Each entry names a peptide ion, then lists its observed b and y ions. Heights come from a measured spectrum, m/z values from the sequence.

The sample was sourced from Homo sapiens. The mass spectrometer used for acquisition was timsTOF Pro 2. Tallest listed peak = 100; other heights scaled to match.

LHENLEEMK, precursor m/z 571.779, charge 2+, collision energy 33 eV
• pico 251.150 intens. 31 [b2]
• pico 380.193 intens. 24 [b3]
• pico 494.236 intens. 36 [b4]
• pico 536.238 intens. 23 [y4]
• pico 607.320 intens. 36 [b5]
• pico 736.362 intens. 7 [b6]
• pico 763.365 intens. 100 [y6]
• pico 865.405 intens. 30 [b7]
• pico 892.408 intens. 73 [y7]
• pico 1029.467 intens. 14 [y8]

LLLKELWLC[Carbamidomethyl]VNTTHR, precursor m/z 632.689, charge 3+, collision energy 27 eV
• pico 227.175 intens. 32 [b2]
• pico 340.259 intens. 22 [b3]
• pico 505.326 intens. 12 [b8^2]
• pico 585.341 intens. 25 [b9^2]
• pico 742.421 intens. 26 [b12^2]
• pico 778.904 intens. 39 [y12^2]
• pico 835.446 intens. 100 [y13^2]
• pico 891.988 intens. 2 [y14^2]

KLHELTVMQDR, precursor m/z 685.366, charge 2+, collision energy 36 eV
• pico 379.245 intens. 81 [b3]
• pico 508.288 intens. 67 [b4]
• pico 549.245 intens. 83 [y4]
• pico 621.372 intens. 92 [b5]
• pico 648.313 intens. 81 [y5]
• pico 722.420 intens. 36 [b6]
• pico 749.361 intens. 17 [y6]
• pico 862.445 intens. 61 [y7]
• pico 952.528 intens. 47 [b8]
• pico 991.488 intens. 100 [y8]
• pico 1080.587 intens. 40 [b9]
• pico 1128.547 intens. 49 [y9]
• pico 1241.631 intens. 18 [y10]

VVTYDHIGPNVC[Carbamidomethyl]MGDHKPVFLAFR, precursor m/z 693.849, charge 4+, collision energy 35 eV
• pico 393.224 intens. 38 [y3]
• pico 506.309 intens. 56 [y4]
• pico 643.854 intens. 87 [y11^2]
• pico 709.374 intens. 79 [y12^2]
• pico 752.445 intens. 81 [y6]
• pico 789.389 intens. 91 [y13^2]
• pico 829.869 intens. 69 [b15^2]
• pico 849.498 intens. 43 [y7]
• pico 972.982 intens. 100 [y17^2]
• pico 1096.542 intens. 63 [b10]

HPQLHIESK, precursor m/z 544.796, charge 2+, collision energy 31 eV
• pico 363.187 intens. 54 [y3]
• pico 476.262 intens. 100 [b4]
• pico 613.320 intens. 60 [b5]
• pico 726.405 intens. 62 [b6]
• pico 726.414 intens. 36 [y6]
• pico 854.473 intens. 39 [y7]
• pico 855.447 intens. 57 [b7]
• pico 942.479 intens. 52 [b8]
• pico 951.526 intens. 14 [y8]

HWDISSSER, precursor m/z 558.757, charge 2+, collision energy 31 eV
• pico 324.146 intens. 45 [b2]
• pico 439.172 intens. 35 [b3]
• pico 478.226 intens. 42 [y4]
• pico 552.257 intens. 25 [b4]
• pico 565.258 intens. 83 [y5]
• pico 639.289 intens. 21 [b5]
• pico 678.342 intens. 34 [y6]
• pico 793.369 intens. 100 [y7]
• pico 979.448 intens. 70 [y8]

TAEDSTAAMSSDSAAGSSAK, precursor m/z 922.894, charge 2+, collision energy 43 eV
• pico 305.182 intens. 33 [y3]
• pico 392.214 intens. 46 [y4]
• pico 417.162 intens. 60 [b4]
• pico 449.235 intens. 31 [y5]
• pico 504.194 intens. 100 [b5]
• pico 520.273 intens. 36 [y6]
• pico 591.310 intens. 58 [y7]
• pico 605.241 intens. 63 [b6]
• pico 676.278 intens. 56 [b7]
• pico 678.342 intens. 37 [y8]
• pico 747.316 intens. 77 [b8]
• pico 793.369 intens. 49 [y9]
• pico 878.356 intens. 29 [b9]
• pico 880.401 intens. 72 [y10]
• pico 967.433 intens. 37 [y11]
• pico 1098.473 intens. 87 [y12]
• pico 1169.510 intens. 96 [y13]
• pico 1240.547 intens. 23 [y14]
• pico 1341.595 intens. 24 [y15]
• pico 1428.627 intens. 9 [y16]
• pico 1543.654 intens. 16 [y17]